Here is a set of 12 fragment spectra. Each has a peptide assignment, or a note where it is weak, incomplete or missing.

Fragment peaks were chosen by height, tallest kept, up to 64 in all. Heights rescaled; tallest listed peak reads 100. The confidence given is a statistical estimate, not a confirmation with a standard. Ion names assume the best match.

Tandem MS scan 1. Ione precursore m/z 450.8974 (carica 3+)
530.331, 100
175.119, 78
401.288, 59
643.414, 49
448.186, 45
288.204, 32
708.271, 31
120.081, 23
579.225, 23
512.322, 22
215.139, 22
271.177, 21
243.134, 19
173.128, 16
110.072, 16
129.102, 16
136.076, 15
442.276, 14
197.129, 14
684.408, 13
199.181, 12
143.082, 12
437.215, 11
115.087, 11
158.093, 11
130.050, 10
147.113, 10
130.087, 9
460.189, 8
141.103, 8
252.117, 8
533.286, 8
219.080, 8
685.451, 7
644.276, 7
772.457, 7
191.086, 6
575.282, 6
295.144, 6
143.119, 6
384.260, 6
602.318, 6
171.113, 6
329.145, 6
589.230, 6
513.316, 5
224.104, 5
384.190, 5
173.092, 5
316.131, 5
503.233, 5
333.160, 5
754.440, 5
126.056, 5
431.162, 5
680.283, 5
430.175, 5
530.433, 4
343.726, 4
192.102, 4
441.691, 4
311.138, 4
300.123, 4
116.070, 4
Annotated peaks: y1 = 175.119, y2 = 288.204, y3 = 401.288, y4 = 530.331, y5 = 643.414, y6 = 772.457, y9 2+ = 602.318, b2 = 333.160, b3 = 448.186, b4 = 579.225, b5 = 708.271, y1-NH3 = 158.093, y2-NH3 = 271.177, y3-NH3 = 384.260, y4-H2O = 512.322, y6-H2O = 754.440, b2-NH3 = 316.131, b3-CH4SO = 384.190, b3-H2O = 430.175, b3-NH3 = 431.162, b5-CH4SO = 644.276, int(EL-CO) = 215.139, int(EL) = 243.134
Shortlist:
  M[Oxidation]K[Carbamidomethyl]DMELELLR, 75%

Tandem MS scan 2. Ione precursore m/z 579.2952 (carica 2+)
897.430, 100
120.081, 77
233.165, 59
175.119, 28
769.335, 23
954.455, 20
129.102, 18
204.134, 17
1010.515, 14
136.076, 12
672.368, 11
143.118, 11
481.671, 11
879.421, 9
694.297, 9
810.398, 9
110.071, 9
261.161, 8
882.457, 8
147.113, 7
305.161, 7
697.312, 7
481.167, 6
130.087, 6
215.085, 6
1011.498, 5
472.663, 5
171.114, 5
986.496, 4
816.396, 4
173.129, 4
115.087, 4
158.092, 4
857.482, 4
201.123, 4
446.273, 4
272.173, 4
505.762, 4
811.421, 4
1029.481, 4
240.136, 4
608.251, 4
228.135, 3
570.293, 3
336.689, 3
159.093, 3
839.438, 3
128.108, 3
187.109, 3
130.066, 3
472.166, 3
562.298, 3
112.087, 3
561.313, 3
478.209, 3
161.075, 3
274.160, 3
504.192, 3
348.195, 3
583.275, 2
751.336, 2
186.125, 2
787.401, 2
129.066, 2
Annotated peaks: y1 = 147.113, y2 = 204.134, y5 = 583.275, y6 = 697.312, y7 = 810.398, y8 = 897.430, y9 = 1010.515, y9 2+ = 505.762, b2 = 261.161, b3 = 348.195, b7 = 839.438, b8 = 954.455, y1-H2O = 129.102, y1-NH3 = 130.087, y2-H2O = 186.125, y2-NH3 = 187.109, y8-H2O = 879.421, a2 = 233.165, precursor-H2O 2+ = 570.293, int(IS-CO) = 173.129, int(IS) = 201.123, int(LN) = 228.135, imm F = 120.081
Shortlist:
  FISLNIEDGK, carrying a sodium ion in place of a proton (+21.982 Da) at an undetermined site, 90%

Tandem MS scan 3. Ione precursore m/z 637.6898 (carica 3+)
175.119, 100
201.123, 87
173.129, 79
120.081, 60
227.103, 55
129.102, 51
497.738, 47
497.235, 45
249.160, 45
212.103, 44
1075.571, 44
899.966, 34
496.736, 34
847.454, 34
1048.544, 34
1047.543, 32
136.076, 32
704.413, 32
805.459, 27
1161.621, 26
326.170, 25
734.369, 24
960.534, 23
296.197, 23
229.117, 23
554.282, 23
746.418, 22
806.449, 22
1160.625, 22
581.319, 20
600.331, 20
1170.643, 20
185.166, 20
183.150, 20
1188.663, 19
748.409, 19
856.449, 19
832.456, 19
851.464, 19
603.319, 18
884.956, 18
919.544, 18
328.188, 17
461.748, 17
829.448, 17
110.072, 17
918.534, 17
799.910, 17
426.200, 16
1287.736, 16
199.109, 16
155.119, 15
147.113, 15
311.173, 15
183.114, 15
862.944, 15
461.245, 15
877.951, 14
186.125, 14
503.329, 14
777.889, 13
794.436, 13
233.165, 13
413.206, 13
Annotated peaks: y1 = 175.119, y5 = 603.319, y7 = 832.456, y9 = 1047.543, y10 = 1160.625, a2 = 183.150, y9 iso1 = 1048.544, y10 iso1 = 1161.621
Shortlist:
  LPNVDLVLSQTKQ[Deamidated]DIAR, 55%

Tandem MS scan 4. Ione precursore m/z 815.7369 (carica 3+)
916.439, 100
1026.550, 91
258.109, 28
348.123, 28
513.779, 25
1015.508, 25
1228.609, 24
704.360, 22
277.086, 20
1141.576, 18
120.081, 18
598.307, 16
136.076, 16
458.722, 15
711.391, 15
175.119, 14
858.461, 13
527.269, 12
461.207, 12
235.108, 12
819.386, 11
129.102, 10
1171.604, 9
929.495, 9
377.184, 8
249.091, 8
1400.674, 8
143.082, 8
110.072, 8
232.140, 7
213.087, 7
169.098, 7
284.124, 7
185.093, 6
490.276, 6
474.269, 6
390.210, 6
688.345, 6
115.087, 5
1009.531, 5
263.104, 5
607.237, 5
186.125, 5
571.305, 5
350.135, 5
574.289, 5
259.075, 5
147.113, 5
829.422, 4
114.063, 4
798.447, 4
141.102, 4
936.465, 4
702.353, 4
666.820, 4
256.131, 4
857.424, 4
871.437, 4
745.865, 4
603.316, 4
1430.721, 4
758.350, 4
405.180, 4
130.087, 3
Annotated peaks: y1 = 175.119, y2 = 232.140, y4 = 474.269, y5 = 603.316, y6 = 704.360, y7 = 819.386, y8 = 916.439, y8 2+ = 458.722, y9 = 1015.508, y11 = 1171.604, y14 = 1400.674, y18 2+ = 936.465, b2 = 277.086, b3 = 348.123, b4 = 461.207, b5 = 574.289, b17 2+ = 871.437, b2-CH4SO = 213.087, b2-H2O = 259.075, b3-CH4SO = 284.124, b7-NH3 = 829.422, b11-H2O = 1141.576, a2 = 249.091
Shortlist:
  M[Oxidation]EALISK[Carbamidomethyl]AQGGDGVVPDTELEGR, 65%

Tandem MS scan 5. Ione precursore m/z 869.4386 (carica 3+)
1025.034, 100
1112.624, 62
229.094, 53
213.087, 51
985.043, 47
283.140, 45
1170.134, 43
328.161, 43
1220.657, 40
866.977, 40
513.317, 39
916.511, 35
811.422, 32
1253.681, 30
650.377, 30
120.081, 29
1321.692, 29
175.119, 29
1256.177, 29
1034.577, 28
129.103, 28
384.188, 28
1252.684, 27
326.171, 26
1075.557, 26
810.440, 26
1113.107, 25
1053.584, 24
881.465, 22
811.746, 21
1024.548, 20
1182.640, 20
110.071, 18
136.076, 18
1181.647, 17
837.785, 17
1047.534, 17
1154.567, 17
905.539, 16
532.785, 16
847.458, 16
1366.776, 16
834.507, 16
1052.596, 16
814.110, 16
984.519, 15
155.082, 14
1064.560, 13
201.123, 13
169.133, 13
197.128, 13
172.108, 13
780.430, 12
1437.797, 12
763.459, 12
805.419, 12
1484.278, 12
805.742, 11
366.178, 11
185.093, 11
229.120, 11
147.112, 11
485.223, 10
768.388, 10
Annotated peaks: y1 = 175.119, y5 = 513.317, y6 = 650.377, y7 = 763.459, y8 = 834.507, y9 = 905.539, y10 = 1052.596, y11 = 1181.647, y12 = 1252.684, y17 2+ = 847.458, y20 2+ = 1025.034, y21 2+ = 1075.557, y16-NH3 2+ = 810.440, int(PGQ) = 283.140, int(PGQT) = 384.188, imm H = 110.071, imm F = 120.081, y11 iso1 = 1182.640, y12 iso1 = 1253.681
Shortlist:
  SSPGQTPEEGAQ[Deamidated]ALAEFAALHGPALR, 50%

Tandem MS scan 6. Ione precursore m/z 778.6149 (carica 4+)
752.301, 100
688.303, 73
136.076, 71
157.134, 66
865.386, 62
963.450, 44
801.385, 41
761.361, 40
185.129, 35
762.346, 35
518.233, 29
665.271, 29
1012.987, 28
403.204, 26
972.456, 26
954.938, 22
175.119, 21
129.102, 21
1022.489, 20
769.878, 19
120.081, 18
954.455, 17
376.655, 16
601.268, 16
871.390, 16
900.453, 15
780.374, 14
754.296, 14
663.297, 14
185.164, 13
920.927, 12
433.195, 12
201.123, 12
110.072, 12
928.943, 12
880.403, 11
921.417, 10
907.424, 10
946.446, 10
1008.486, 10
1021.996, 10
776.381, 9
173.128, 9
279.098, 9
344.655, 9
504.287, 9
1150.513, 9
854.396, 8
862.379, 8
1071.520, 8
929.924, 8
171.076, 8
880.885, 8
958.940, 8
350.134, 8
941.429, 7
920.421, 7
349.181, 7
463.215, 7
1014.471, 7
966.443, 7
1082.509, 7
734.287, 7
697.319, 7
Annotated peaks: y1 = 175.119, y3 = 403.204, y4 = 518.233, y5 = 665.271, y6 2+ = 376.655, y7 = 865.386, y7 2+ = 433.195, b6 = 752.301, y5-CH4SO = 601.268, y6-CH4SO = 688.303, y6-CH4SO 2+ = 344.655, y7-CH4SO = 801.385, y18-NH3 2+ = 1021.996, b6-H2O = 734.287, int(YEG) = 350.134, imm H = 110.072, imm Y = 136.076, y18-NH3 2+ iso1 = 1022.489
Shortlist:
  C[Carbamidomethyl]LYEGETAQIQSHISDTSIILSM[Oxidation]DNNR, 85%
PTMs: carbamidomethylation on C1 and oxidation on M23 | Chemical formula: C128H207N37O49S2 | Precursor error: +0.6 ppm | Order not shown by the fragments: C1-E6, T7-I20

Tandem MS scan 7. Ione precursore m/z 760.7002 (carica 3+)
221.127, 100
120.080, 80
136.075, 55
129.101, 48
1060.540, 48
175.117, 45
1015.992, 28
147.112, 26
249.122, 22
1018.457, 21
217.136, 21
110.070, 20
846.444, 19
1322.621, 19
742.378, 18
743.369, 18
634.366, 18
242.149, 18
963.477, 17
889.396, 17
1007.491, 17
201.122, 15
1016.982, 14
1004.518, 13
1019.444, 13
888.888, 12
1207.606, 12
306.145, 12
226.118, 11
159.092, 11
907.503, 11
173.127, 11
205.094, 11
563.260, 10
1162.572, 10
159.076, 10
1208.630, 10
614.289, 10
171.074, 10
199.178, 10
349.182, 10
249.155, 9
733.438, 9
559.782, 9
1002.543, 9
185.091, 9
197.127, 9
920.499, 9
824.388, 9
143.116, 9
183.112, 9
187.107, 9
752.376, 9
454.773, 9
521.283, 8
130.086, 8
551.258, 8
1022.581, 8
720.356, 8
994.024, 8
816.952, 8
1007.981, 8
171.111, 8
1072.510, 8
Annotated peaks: y1 = 175.117, y4 = 521.283, y5 = 634.366, y6 = 733.438, y8 = 963.477, y9 = 1060.540, y10 = 1207.606, y11 = 1322.621, y18 2+ = 1015.992, b2 = 249.122, b3 = 306.145, b10 = 1072.510, y18-NH3 2+ = 1007.491, a2 = 221.127, int(GT) = 159.076, int(FG) = 205.094, int(IQ) = 242.149, imm F = 120.080
Shortlist:
  TFGTFSSTKDFPDDVIQFAR picked at isotope +1, 90%
PTMs: none | Chemical formula: C104H151N25O33 | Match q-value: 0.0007 | Order not shown by the fragments: T1-F2, T4-K9, Q17-A19

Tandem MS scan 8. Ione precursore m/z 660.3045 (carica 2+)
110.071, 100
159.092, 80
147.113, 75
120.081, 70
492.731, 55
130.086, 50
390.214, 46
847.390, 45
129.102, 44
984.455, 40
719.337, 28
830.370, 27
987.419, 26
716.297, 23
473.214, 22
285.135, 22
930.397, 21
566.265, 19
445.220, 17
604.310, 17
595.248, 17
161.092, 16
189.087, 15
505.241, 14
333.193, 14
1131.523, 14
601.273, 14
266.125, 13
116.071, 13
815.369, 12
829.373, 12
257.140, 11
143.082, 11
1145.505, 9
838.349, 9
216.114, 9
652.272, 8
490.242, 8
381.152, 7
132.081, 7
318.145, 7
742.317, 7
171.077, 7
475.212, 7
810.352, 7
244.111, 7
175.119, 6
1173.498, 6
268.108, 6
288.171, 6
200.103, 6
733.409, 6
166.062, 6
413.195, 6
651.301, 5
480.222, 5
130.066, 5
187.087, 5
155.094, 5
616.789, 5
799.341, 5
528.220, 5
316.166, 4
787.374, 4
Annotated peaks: y1 = 147.113, y2 = 333.193, y3 = 390.214, y4 = 505.241, y5 = 604.310, y6 = 719.337, y7 = 847.390, y8 = 984.455, y8 2+ = 492.731, y9 = 1131.523, y9 2+ = 566.265, y10 2+ = 616.789, b2 = 189.087, b4 = 473.214, b5 = 601.273, b6 = 716.297, b7 = 815.369, b8 = 930.397, b9 = 987.419, b10 = 1173.498, y1-H2O = 129.102, y1-NH3 = 130.086, y2-NH3 = 316.166, y7-NH3 = 830.370, b2-H2O = 171.077, b3-H2O = 318.145, a2 = 161.092, a4 = 445.220, a7 = 787.374, a10 = 1145.505, precursor-H2O 2+ = 651.301, int(FH-CO) = 257.140, int(HQ) = 266.125, int(FH) = 285.135, int(HQD) = 381.152, int(FHQ) = 413.195, int(HQDV) = 480.222, int(FHQD) = 528.220, imm H = 110.071, imm F = 120.081, imm W = 159.092
Shortlist:
  STFHQDVDGWK, 99%
PTMs: none | Chemical formula: C59H82N16O19 | Precursor error: +0.2 ppm | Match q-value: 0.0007 | Order not shown by the fragments: none

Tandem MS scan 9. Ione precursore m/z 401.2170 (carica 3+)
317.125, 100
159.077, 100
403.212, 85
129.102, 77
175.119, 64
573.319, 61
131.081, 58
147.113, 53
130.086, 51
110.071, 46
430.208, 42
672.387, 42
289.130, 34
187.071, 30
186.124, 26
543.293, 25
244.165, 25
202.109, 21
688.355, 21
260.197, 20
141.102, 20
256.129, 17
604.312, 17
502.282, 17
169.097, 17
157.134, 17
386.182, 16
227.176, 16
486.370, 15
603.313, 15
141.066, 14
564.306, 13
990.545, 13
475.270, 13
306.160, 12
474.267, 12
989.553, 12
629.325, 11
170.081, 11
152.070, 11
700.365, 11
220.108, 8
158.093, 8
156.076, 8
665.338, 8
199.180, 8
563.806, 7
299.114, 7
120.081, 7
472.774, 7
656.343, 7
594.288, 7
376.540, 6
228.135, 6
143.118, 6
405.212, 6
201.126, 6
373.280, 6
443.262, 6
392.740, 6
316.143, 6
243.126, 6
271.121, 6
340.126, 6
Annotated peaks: y1 = 175.119, y2 = 306.160, y3 = 403.212, y3 2+ = 202.109, y4 = 502.282, y5 = 573.319, y6 = 672.387, y8 2+ = 472.774, b2 = 187.071, b6 = 629.325, b7 = 700.365, y1-NH3 = 158.093, y2-NH3 = 289.130, y3-NH3 = 386.182, a2 = 159.077, int(ASK[Carbamidomethyl]V) = 443.262
Shortlist:
  DAASK[Carbamidomethyl]VAVPMR, 75%

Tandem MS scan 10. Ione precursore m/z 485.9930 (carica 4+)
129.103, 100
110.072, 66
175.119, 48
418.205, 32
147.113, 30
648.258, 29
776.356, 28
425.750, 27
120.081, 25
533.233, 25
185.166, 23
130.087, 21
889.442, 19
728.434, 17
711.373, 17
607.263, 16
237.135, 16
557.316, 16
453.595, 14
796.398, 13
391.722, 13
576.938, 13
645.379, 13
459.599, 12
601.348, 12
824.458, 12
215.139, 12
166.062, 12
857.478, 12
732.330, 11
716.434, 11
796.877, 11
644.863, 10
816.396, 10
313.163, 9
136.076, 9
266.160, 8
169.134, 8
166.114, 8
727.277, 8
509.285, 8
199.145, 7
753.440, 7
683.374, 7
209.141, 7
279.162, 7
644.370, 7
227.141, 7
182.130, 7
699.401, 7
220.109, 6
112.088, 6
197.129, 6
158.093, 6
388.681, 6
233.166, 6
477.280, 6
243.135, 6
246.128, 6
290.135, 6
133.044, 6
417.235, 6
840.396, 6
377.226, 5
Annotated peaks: y1 = 175.119, y3 = 418.205, y4 = 533.233, y5 = 648.258, y6 = 776.356, y6 2+ = 388.681, y7 = 889.442, y12 2+ = 732.330, y14 3+ = 576.938, y1-NH3 = 158.093, a2 = 185.166, imm H = 110.072, imm R-NH3 = 112.088, imm C(cam) = 133.044
Shortlist:
  IVHKGDEC[Carbamidomethyl]ILKDN[Deamidated]NER, 98%
PTMs: carbamidomethylation on C8 and deamidation on N13 | Chemical formula: C80H133N25O29S | Precursor error: +0.4 ppm | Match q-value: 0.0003 | Order not shown by the fragments: I1-V2, H3-K4, G5-I9, N14-E15

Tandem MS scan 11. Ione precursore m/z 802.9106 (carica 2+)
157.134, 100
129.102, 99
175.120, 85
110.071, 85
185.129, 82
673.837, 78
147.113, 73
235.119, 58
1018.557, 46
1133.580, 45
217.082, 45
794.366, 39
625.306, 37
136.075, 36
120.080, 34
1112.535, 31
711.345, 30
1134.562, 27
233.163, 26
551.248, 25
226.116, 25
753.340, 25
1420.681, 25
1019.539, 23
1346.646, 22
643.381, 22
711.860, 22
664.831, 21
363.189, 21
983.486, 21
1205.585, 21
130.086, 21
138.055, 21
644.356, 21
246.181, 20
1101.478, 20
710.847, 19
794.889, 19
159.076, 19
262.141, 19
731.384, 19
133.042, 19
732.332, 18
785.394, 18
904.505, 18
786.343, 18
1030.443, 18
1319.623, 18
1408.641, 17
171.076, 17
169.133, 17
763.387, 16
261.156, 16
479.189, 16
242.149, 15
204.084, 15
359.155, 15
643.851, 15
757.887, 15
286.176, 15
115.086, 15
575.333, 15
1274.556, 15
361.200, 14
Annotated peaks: y1 = 147.113, y2 = 262.141, y3 = 363.189, y8 = 904.505, y9 = 1018.557, y10 = 1133.580, y12 = 1319.623, y13 = 1420.681, y13 2+ = 710.847, b2 = 185.129, b3 = 286.176, y1-H2O = 129.102, y1-NH3 = 130.086, b11-NH3 = 1112.535, a2 = 157.134, y13 2+ iso1 = 711.345
Shortlist:
  ALTDADNSVNKLTN[Deamidated]K, 95%
PTMs: deamidation on N14 | Chemical formula: C66H113N19O27 | Precursor error: +0.8 ppm | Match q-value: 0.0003 | Order not shown by the fragments: A1-L2, D4-A5, S8-L12

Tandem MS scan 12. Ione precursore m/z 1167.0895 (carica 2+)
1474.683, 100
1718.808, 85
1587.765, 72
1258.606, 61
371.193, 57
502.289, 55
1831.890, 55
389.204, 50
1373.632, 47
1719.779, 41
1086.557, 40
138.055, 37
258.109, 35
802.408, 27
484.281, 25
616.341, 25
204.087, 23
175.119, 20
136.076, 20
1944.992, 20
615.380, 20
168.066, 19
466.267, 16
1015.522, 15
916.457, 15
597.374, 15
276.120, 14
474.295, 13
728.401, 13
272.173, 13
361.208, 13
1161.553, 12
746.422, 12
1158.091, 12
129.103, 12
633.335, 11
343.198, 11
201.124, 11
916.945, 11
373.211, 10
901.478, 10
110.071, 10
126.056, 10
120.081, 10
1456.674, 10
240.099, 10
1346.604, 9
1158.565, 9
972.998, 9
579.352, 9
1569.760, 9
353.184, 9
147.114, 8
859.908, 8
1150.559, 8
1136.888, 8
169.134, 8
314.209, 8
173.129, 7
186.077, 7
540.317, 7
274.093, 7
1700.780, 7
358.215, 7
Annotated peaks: nothing assigned
Shortlist: not identified

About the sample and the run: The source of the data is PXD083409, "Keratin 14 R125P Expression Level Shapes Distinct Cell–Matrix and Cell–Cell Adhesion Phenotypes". The sample is from Homo sapiens. Protein digestion was performed with trypsin. Instrument: Q Exactive HF.